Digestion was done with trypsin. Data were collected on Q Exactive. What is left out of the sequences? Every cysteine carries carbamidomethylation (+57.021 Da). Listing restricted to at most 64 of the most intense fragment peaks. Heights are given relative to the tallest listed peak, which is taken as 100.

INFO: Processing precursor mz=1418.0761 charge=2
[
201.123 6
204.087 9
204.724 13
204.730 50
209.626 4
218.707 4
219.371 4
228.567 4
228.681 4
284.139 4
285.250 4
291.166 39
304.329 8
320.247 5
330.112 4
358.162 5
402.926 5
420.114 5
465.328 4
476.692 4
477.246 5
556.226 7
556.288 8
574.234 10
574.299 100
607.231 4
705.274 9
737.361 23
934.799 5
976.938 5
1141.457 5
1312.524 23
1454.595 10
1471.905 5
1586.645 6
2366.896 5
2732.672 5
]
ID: DLEDTMLCSNAMAAGNCDEYPWSGK
Confidence: 90%
PTMs: only the fixed ones; Precursor error: +3.0 ppm; Explained intensity: 61%; Bonds covered: 10 of 24; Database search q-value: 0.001; Precursor neutral mass: 2834.138 Da; Residues the ladder does not order: D1-E3, D4-T5, L7-M12, G15-N16, C17-E19, S23-K25
Explained peaks:
a2: 201.123
int(PW): 284.139
y3: 291.166
b3: 358.162
y4: 477.246
b5-H2O: 556.226
y5-H2O: 556.288
b5: 574.234
y5: 574.299
b6: 705.274
y6: 737.361
y9: 1141.457
y11: 1312.524
y13: 1454.595